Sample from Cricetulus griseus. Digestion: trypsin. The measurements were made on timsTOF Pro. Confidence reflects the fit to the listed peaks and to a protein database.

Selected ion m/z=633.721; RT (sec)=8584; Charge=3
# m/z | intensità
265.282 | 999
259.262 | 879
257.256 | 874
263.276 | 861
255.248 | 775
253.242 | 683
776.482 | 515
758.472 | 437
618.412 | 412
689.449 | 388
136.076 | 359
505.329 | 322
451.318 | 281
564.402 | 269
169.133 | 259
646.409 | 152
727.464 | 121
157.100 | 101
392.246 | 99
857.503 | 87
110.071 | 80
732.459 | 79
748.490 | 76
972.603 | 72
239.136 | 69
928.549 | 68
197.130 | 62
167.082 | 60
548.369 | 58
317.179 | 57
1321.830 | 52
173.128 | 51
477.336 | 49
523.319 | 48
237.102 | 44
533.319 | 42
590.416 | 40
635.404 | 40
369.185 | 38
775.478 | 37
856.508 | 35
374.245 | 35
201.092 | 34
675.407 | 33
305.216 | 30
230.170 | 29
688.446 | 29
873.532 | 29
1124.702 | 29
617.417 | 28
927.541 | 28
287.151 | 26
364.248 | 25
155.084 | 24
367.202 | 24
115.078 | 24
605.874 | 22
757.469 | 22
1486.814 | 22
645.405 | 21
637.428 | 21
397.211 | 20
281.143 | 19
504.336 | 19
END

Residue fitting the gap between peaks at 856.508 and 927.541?
Delta = 71.033; match: alanine (A) (residue mass 71.037).

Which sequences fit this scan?
(+304.21)-SLLASPVAEYLK(+304.21) - 99%

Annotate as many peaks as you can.
451.318	y1
564.402	y2
727.464	y3
856.508	y4
927.541	y5
392.246	b1
505.329	b2
618.412	b3
689.449	b4
776.482	b5
873.532	b6
972.603	b7
758.472	b5-H2O
364.248	a1
477.336	a2
590.416	a3
748.490	a5
136.076	Imm-Y
305.216	tag ion

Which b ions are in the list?
b1, b2, b3, b4, b5, b6 and b7.

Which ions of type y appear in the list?
y1, y2, y3, y4 and y5.

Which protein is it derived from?
Adenylyl cyclase-associated protein (Cap1, G3HN88), residues 48 to 59.

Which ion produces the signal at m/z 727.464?
The signal at m/z 727.464 corresponds to y3, namely the last 3 residues (YLK), charge 1+.